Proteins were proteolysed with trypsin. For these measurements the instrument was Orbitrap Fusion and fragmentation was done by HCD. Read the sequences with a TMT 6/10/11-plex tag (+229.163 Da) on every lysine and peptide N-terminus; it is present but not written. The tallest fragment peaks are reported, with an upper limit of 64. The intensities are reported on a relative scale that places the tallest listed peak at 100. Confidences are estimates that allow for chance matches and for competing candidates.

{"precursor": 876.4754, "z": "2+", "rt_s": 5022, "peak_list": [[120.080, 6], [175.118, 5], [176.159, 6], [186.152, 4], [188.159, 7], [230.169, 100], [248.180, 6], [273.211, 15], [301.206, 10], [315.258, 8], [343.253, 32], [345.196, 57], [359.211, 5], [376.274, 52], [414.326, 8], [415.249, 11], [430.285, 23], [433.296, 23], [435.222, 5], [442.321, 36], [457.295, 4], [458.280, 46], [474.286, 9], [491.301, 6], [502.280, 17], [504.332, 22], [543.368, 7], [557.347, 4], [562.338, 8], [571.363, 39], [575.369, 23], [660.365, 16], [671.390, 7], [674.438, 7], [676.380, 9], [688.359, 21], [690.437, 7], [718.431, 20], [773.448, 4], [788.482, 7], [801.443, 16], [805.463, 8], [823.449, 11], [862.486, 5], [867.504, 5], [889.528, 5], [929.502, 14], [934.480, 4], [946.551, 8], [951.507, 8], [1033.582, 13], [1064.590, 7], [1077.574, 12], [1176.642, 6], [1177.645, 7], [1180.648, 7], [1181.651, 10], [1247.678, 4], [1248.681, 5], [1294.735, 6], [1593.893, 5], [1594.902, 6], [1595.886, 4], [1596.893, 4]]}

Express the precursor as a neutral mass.
It comes to 1750.936 Da, via (m/z − 1.00728) × 2.

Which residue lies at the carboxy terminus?
K (lysine).

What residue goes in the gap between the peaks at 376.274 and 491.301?
Observed difference: 115.027. Matching residue: aspartate (D). Residue mass: 115.027.

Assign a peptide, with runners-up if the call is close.
ANSWLQFNADK [secure, 99%]

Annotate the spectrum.
230.169	whole tag
376.274	y1
688.359	b4
502.280	b3
660.365	a4
801.443	b5
273.211	a1
929.502	b6
823.449	y5
415.249	b2
301.206	b1
474.286	a3
676.380	y4
951.507	y6
562.338	y3
1064.590	y7
491.301	y2
120.080	immonium F
934.480	y6-NH3
773.448	a5